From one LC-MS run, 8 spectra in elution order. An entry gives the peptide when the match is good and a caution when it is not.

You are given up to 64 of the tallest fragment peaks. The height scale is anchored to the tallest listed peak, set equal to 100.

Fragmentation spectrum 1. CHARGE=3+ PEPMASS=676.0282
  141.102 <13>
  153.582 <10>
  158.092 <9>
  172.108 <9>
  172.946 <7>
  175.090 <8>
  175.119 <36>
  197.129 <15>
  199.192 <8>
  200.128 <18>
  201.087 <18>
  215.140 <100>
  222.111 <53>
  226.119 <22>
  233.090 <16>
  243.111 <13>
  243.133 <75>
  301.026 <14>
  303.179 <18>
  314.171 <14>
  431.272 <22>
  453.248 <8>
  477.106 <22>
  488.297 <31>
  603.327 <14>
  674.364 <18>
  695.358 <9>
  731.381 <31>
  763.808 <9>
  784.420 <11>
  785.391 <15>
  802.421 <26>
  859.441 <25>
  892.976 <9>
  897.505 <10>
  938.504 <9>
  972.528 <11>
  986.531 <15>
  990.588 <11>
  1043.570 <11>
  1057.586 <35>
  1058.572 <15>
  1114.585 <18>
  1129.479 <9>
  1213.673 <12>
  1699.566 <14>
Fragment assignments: 175.119 = y1 +R, 303.179 = y2 +Q, 488.297 = y3 +K[Carbamidomethyl], 603.327 = y4 +D, 731.381 = y5 +Q, 859.441 = y6 +Q, 972.528 = y7 +L, 1043.570 = y8 +A, 1114.585 = y9 +A, 1213.673 = y10 +V, 243.133 = b2 +LE, 314.171 = b3 +A, 158.092 = y1-NH3, 215.140 = a2, 201.087 = int. EA, 243.111 = int. QN
Best candidate: LEAEQNKVAALQQDK[Carbamidomethyl]QR
Match confidence: weak, 60%
Not ruled out: LEAEQNKVAALQQD[Carbamidomethyl]KQR, very weak, 15%
The fragments leave the site open.

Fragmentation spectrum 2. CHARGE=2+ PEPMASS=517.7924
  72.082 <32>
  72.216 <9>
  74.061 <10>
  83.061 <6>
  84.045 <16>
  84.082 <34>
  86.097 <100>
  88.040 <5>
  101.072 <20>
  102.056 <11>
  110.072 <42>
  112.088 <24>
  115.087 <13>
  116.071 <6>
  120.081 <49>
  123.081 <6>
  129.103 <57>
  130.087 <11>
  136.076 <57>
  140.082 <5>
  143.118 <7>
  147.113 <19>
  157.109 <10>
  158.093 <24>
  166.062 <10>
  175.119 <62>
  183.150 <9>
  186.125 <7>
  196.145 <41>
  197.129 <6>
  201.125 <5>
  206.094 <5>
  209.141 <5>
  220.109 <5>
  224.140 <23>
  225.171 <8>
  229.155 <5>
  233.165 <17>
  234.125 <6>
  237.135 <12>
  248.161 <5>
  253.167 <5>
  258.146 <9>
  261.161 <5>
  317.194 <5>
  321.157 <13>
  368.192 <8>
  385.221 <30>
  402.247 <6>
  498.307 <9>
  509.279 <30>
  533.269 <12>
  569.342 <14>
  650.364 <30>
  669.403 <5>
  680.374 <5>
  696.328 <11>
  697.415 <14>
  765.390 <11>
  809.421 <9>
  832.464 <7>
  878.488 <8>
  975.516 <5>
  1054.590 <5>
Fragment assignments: 175.119 = y1 +R, 650.364 = y5, 765.390 = y6 +D, 385.221 = b3 +RLD, 498.307 = b4 +L, 569.342 = b5 +A, 157.109 = y1-H2O, 158.093 = y1-NH3, 321.157 = y2-NH3, 253.167 = b2-NH3, 368.192 = b3-NH3, 680.374 = b6-NH3, 509.279 = precursor-NH3^2, 84.045 = Q-NH3 immonium, 86.097 = L/I immonium, 88.040 = D immonium, 101.072 = Q immonium, 112.088 = R-NH3 immonium, 136.076 = Y immonium
Best candidate: RLDLAQYR
Match confidence: very strong, 99%
Not ruled out: none close
Mods: none | Calculated mass: 1033.5669 Da | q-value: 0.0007 | Cleavage: one end was not made by the enzyme

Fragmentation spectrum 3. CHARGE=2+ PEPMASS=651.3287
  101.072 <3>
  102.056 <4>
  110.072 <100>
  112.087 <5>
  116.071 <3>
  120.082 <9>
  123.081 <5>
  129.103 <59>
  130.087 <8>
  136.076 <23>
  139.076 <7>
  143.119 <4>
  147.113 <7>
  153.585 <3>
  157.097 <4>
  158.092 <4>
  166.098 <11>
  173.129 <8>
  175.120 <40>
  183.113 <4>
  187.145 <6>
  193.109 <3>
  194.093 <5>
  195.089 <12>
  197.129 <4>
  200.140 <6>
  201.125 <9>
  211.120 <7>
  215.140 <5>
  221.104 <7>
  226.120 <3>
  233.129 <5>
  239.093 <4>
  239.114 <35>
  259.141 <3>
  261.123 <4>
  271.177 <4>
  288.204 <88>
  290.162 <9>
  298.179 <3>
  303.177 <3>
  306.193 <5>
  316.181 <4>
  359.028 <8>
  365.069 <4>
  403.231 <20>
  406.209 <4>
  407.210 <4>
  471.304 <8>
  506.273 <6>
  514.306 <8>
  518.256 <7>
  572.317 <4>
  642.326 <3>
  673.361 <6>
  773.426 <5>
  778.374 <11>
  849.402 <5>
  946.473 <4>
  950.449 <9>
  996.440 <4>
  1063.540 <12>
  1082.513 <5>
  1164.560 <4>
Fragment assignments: 175.120 = y1 +R, 288.204 = y2 +I, 403.231 = y3 +D, 518.256 = y4 +N[Deamidated], 778.374 = y6 +PY, 849.402 = y7 +A, 950.449 = y8 +T, 1063.540 = y9 +L, 239.114 = b2 +HT, 158.092 = y1-NH3, 271.177 = y2-NH3, 221.104 = b2-H2O, 506.273 = b5-H2O, 996.440 = b9-H2O, 211.120 = a2, 642.326 = precursor-H2O^2, 187.145 = int. TL-CO, 197.129 = int. TL-H2O, 215.140 = int. TL, 233.129 = int. PY-CO, 261.123 = int. PY, 110.072 = H immonium, 112.087 = R-NH3 immonium, 136.076 = Y immonium
Best candidate: HTLTAPYN[Deamidated]DIR
Match confidence: very strong, 99%
Not ruled out: none close
Mods: deamidation on N8 | Calculated mass: 1300.6412 Da | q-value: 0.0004

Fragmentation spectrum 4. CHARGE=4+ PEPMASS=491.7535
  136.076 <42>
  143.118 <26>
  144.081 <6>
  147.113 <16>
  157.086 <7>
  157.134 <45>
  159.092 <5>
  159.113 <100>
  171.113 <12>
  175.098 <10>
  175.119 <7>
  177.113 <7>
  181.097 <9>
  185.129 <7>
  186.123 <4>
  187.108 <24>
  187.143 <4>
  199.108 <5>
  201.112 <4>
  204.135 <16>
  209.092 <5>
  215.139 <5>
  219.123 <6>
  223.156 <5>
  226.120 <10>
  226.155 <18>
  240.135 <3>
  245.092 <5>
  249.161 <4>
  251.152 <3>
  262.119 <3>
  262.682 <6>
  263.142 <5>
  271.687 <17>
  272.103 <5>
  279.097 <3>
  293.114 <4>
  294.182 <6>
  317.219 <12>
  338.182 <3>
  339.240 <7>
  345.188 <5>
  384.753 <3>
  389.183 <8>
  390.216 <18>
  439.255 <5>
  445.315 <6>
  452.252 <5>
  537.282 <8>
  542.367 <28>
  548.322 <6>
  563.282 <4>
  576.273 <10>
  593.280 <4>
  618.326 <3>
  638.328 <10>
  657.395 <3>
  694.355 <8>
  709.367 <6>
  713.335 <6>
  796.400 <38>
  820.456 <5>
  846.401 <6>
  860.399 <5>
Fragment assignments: 175.119 = y1 +R, 576.273 = y5, 713.335 = y6 +H, 860.399 = y7 +F, 171.113 = b2 +GI, 143.118 = a2
Best candidate: GIEPPTLGHSIFHGQSER picked at isotope +2
Match confidence: moderate, 80%
Not ruled out: none close

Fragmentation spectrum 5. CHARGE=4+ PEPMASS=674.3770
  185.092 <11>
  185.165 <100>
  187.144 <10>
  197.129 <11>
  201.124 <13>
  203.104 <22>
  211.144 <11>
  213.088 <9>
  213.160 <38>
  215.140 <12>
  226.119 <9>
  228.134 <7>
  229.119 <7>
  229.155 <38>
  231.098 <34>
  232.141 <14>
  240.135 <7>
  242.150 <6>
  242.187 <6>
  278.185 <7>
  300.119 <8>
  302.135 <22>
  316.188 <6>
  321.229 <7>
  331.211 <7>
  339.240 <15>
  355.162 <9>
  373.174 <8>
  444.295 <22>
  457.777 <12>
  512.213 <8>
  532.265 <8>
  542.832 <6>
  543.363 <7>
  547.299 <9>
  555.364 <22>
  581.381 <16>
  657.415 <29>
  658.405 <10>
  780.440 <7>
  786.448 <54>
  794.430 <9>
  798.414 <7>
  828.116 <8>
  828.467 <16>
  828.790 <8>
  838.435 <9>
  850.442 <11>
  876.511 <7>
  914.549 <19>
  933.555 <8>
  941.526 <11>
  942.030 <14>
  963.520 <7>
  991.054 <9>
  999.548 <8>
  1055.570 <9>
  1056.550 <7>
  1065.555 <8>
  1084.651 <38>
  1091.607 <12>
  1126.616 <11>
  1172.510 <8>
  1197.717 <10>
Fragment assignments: 232.141 = y2 +GR, 331.211 = y3 +V, 444.295 = y4 +I, 543.363 = y5 +V, 657.415 = y6 +N, 786.448 = y7 +E, 914.549 = y8 +K, 457.777 = y8^2, 1084.651 = y10 +GL, 542.832 = y10^2, 1197.717 = y11 +L, 941.526 = y17^2, 1126.616 = y21^2, 794.430 = y22^3 +E, 828.116 = y23^3 +T, 213.160 = b2 +VL, 185.165 = a2, 187.144 = int. LT-CO, 197.129 = int. LT-H2O, 201.124 = int. IN[Deamidated]-CO, 203.104 = int. TE-CO, 213.088 = int. TE-H2O, 215.140 = int. LT, 228.134 = int. NL, 229.119 = int. IN[Deamidated], 231.098 = int. TE, 242.187 = int. LK, 302.135 = int. TEA, 373.174 = int. TEAA, 942.030 = y17^2 isotope
Best candidate: VLTEAAIN[Deamidated]GREDNLLGLKENVIVGR
Match confidence: moderate, 65%
Not ruled out: VLTEAAINGREDN[Deamidated]LLGLKENVIVGR, very weak, 25%
The fragments leave the site open.

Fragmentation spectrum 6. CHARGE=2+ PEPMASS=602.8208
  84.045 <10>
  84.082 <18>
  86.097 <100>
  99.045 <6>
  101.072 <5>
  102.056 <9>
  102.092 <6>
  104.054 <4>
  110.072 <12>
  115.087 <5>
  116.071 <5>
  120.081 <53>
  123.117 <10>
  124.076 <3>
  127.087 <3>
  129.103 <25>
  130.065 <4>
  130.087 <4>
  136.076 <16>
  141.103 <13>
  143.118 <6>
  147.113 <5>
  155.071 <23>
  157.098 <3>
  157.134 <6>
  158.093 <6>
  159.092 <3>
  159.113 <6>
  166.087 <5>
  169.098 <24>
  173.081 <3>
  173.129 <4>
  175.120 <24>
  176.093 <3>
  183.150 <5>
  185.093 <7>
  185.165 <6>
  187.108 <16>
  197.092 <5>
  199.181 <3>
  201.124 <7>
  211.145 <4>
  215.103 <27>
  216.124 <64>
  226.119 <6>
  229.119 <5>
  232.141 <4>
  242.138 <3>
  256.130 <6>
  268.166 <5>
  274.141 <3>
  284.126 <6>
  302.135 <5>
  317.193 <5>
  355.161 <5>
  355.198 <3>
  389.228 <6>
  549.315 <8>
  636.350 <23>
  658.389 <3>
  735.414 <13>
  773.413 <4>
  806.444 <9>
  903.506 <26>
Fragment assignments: 175.120 = y1 +R, 232.141 = y2 +G, 549.315 = y5 +GLF, 636.350 = y6 +S, 735.414 = y7 +V, 903.506 = y9 +PA, 215.103 = b2 +[Formyl]-SV, 302.135 = b3 +S, 158.093 = y1-NH3, 197.092 = b2-H2O, 284.126 = b3-H2O, 187.108 = a2, 274.141 = a3, 141.103 = int. PA-CO, 157.098 = int. SP-CO, 169.098 = int. PA, 185.093 = int. SP, 256.130 = int. SPA, 268.166 = int. PAV, 355.198 = int. VSPA, 86.097 = L/I immonium, 120.081 = F immonium
Best candidate: [Formyl]-SVSPAVSGLFGR
Match confidence: moderate, 80%
Not ruled out: none close

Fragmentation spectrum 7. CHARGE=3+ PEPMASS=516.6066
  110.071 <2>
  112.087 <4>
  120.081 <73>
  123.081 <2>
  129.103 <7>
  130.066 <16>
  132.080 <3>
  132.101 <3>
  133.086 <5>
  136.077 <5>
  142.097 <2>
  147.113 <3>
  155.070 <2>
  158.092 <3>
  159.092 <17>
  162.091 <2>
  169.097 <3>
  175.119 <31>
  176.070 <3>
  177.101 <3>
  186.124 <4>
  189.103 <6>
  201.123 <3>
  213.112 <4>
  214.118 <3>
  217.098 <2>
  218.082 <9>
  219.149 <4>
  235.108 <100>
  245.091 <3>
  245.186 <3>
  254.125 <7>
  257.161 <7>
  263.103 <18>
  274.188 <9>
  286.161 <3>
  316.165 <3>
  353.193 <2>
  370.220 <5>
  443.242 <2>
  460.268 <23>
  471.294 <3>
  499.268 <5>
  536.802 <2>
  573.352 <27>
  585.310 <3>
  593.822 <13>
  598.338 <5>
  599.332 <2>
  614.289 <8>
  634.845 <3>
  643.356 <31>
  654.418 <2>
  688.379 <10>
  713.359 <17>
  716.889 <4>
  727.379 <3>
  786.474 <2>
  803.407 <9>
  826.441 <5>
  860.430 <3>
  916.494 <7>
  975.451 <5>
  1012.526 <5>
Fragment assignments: 175.119 = y1 +R, 274.188 = y2 +V, 460.268 = y3 +W, 573.352 = y4 +I, 688.379 = y5 +D, 803.407 = y6 +D, 916.494 = y7 +I, 536.802 = y8^2 +R, 593.822 = y9^2 +N, 643.356 = y10^2 +V, 716.889 = y11^2 +F, 263.103 = b2 +N[Deamidated]F, 860.430 = b7, 975.451 = b8 +D, 158.092 = y1-NH3, 257.161 = y2-NH3, 443.242 = y3-NH3, 585.310 = y9-NH3^2, 634.845 = y10-NH3^2, 245.091 = b2-H2O, 235.108 = a2, 186.124 = int. VN-CO, 214.118 = int. VN, 370.220 = int. VNR, 112.087 = R-NH3 immonium, 120.081 = F immonium, 159.092 = W immonium
Best candidate: N[Deamidated]FVNRIDDIWVR
Match confidence: very strong, 99%
Not ruled out: none close
Mods: deamidation on N1 | Calculated mass: 1546.7892 Da | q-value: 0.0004

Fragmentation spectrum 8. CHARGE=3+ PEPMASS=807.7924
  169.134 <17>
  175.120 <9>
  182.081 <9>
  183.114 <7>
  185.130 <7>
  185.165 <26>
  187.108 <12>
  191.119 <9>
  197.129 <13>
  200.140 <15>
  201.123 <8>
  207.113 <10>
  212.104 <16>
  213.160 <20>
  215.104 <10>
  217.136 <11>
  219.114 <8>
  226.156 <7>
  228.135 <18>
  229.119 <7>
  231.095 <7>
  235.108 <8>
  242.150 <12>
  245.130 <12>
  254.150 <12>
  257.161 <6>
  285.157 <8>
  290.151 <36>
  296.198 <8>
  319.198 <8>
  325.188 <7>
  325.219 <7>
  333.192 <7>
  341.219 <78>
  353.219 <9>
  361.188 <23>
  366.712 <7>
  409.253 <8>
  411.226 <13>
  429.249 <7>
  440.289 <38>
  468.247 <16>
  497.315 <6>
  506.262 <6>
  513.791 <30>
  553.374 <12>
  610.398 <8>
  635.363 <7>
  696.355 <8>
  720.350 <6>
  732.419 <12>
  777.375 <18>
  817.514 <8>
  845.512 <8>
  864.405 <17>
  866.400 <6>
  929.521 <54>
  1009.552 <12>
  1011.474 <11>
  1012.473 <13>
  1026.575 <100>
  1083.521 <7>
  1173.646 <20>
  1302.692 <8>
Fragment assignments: 182.081 = y1 +Y, 506.262 = y4 +PNI, 929.521 = y8, 1026.575 = y9 +P, 513.791 = y9^2, 1173.646 = y10 +F, 1302.692 = y11 +E, 213.160 = b2 +VI, 341.219 = b3 +Q, 440.289 = b4 +V, 553.374 = b5 +I, 610.398 = b6 +G, 1009.552 = y9-NH3, 185.165 = a2, 169.134 = int. PV-CO, 187.108 = int. VD-CO, 197.129 = int. PV, 200.140 = int. QV-CO, 201.123 = int. VE-CO, 212.104 = int. PN, 215.104 = int. VD, 217.136 = int. FP-CO, 228.135 = int. QV, 229.119 = int. VE, 242.150 = int. IQ, 245.130 = int. FP, 254.150 = int. GPV, 296.198 = int. PVV, 325.188 = int. LPN, 353.219 = int. GPVV, 411.226 = int. PVVD, 635.363 = int. PGRLPN
Best candidate: VIQVIGPVVDVEFPPGRLPNIY
Match confidence: very strong, 99%
Not ruled out: none close
Mods: none | Calculated mass: 2420.3468 Da | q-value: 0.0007 | Cleavage: one end was not made by the enzyme

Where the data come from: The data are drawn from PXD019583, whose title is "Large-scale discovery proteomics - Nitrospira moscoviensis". In terms of species, the sample is from Nitrospira moscoviensis. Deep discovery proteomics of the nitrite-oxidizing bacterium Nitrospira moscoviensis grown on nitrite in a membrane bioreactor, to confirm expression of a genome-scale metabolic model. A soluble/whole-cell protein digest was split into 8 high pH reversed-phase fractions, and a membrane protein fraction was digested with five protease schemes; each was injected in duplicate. Recorded for this sample: strain: M-1; genome: NZ_CP011801.1; material: cells; medium: NOB mineral salts medium with nitrite; setting: membrane bioreactor, steady state; extract: membrane protein fraction (DDM solubilised). The proteins underwent trypsin digestion. Mass spectrometer used: Q Exactive.